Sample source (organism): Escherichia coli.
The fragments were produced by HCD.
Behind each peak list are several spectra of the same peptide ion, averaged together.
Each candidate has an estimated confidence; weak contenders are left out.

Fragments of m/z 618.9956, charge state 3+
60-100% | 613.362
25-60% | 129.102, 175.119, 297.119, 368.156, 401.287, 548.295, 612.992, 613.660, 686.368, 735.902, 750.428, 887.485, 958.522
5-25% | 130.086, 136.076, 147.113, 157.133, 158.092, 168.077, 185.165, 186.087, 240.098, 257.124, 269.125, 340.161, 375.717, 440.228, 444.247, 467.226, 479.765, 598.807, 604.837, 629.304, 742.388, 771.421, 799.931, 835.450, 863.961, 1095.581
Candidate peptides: {"QGAGAVYLHAHHPDILR": "very high"}
Modified residues: none; Molecular formula: C83H127N27O22; Calculated mass: 1853.9649 Da; From protein: Ribonucleoside-diphosphate reductase 2 subunit alpha (nrdE, P39452); Position in protein: 252-268; Taxon: Escherichia coli; Order not shown by the fragments: P13-D14
What each peak is:
- imm(Y), 136.076
- a2, 158.092
- b2-H2O, 168.077
- y1, 175.119
- b2, 186.087
- b3-NH3, 240.098
- b3, 257.124
- b4-NH3, 297.119
- b5-NH3, 368.156
- y6 2+, 375.717
- y3, 401.287
- b9-H2O 2+, 440.228
- y7 2+, 444.247
- b6-NH3, 467.226
- y8 2+, 479.765
- y9 2+, 548.295
- y10 2+, 604.837
- precursor-H2O 3+, 612.992
- y5, 613.362
- b7-H2O, 629.304
- y11 2+, 686.368
- y12 2+, 735.902
- b8-H2O, 742.388
- y6, 750.428
- y13 2+, 771.421
- y14 2+, 799.931
- y15 2+, 835.450
- y16 2+, 863.961
- y7, 887.485
- y8, 958.522
- y9, 1095.581